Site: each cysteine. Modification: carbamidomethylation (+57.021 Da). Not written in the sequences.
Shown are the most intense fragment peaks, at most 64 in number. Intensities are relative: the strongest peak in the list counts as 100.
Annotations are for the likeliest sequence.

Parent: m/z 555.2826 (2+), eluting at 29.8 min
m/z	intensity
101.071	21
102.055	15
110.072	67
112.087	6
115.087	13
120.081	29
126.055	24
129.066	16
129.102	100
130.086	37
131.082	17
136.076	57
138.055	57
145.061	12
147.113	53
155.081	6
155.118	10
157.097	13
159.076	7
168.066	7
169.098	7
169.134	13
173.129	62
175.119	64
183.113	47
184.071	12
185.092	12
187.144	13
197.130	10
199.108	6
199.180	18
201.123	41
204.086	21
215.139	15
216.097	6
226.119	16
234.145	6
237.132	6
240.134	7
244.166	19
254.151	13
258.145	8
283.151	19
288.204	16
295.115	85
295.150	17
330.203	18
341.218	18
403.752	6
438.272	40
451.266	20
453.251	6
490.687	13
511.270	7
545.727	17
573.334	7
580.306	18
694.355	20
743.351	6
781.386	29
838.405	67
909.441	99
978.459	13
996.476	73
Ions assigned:
175.119: y1 +R
288.204: y2 +L
451.266: y3 +Y
580.306: y4 +E
694.355: y5 +N
781.386: y6 +S
838.405: y7 +G
909.441: y8 +A
996.476: y9 +S
201.123: b2 +LS
978.459: y9-H2O
183.113: b2-H2O
254.151: b3-H2O
173.129: a2
244.166: a3
101.071: int(AG-CO)
129.066: int(AG)
131.082: int(SA-CO)
145.061: int(GS)
159.076: int(SA)
216.097: int(SAG)
102.055: imm E
112.087: imm R-NH3
136.076: imm Y
Top hit: LSAGSNEYLR
Reliability: confident, 99%
PTMs: none
Formula: C47H76N14O17
Calculated mass: 1108.5513 Da
Error: -0.6 ppm
Explained intensity: 47%
Cleavages seen: 9 of 9
Protein: Mitogen-activated protein kinase kinase kinase 5 (MAP3K5, Q99683)
Protein's organism: Homo sapiens
Precursor neutral mass: 1108.551 Da
Order not shown by the fragments: none

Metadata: This sample is of Homo sapiens origin. Sample conditions: tag: FLAG. Fragmentation = HCD.